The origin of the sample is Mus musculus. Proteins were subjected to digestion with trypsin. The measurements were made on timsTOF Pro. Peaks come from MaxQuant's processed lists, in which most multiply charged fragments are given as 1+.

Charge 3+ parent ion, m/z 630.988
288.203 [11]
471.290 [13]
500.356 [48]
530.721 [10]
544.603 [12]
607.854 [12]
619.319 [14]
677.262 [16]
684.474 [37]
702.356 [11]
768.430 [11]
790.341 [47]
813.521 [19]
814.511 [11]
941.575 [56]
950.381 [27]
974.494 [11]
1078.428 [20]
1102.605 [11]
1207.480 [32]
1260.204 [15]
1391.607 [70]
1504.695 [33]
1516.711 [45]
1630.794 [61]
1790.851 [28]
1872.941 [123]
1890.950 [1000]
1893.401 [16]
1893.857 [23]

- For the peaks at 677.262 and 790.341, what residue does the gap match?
  The difference is 113.079, which corresponds to leucine or isoleucine (L/I), residue mass 113.084.

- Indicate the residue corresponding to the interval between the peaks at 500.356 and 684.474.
  The residue matching the gap of 184.118 is lysine (K) with propionylation, residue mass 184.121.

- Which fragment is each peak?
  288.203 -> y2, 500.356 -> y4, 684.474 -> y5, 813.521 -> y6, 941.575 -> y7, 471.290 -> y7^2, 607.854 -> y9^2, 677.262 -> b6, 790.341 -> b7, 950.381 -> b8, 1078.428 -> b9, 1207.480 -> b10, 1391.607 -> b11, 1504.695 -> b12, 530.721 -> b9-H2O^2, 1890.950 -> parent

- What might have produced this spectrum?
  1. DHHTADLC(cam)QEK(prop)LVLR, probability 90%

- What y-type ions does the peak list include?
  y2, y4, y5, y6, y7 and y9.

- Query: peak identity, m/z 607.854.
  m/z 607.854 is y9^2: the last 9 residues (LCQEKLVLR), charge 2+.